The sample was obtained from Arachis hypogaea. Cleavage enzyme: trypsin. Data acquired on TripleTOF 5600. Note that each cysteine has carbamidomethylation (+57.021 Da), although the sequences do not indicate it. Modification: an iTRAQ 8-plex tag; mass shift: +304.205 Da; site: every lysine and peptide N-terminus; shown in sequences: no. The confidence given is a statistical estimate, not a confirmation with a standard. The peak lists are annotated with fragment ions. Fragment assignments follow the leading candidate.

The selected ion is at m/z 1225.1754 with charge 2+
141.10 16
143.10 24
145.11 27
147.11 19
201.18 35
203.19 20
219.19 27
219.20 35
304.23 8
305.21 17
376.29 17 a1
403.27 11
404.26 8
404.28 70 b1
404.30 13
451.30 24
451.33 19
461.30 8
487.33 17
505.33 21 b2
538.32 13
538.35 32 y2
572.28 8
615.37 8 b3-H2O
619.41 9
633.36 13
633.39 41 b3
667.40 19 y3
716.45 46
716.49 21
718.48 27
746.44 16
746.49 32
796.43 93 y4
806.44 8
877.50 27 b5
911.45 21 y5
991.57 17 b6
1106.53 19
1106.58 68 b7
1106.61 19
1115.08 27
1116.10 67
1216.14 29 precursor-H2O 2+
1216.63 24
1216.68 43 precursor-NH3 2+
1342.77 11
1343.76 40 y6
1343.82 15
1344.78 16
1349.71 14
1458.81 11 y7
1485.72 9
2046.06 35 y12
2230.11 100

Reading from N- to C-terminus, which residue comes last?
K, lysine.

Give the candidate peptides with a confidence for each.
1. VTQIMNDKDEESK	99%